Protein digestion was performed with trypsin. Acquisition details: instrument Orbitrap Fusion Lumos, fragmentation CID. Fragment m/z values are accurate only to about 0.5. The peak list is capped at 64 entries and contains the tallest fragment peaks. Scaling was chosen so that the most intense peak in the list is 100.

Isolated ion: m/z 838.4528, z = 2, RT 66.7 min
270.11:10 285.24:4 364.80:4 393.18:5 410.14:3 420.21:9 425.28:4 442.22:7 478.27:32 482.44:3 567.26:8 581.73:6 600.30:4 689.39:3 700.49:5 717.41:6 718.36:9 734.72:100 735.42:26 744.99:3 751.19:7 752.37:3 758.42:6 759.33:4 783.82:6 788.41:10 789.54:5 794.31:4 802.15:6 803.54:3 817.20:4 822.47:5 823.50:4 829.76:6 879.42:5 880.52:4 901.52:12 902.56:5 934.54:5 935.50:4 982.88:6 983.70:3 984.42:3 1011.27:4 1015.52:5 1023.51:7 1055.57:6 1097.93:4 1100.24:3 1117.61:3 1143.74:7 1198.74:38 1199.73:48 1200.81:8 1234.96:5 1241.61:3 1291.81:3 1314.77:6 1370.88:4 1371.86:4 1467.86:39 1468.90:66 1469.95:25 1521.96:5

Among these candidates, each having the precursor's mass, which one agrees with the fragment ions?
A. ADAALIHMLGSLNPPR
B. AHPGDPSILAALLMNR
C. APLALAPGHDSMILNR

Candidate B.

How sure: confident, 99%
Peak assignments: y3 = 420.21, y6 = 717.41, y7 = 788.41, y8 = 901.52, y11 = 1198.74, y14 = 1467.86, y14++ = 734.72, b5 = 478.27, b12 = 1143.74, y6-NH3 = 700.49, y7 isotope = 789.54, y8 isotope = 902.56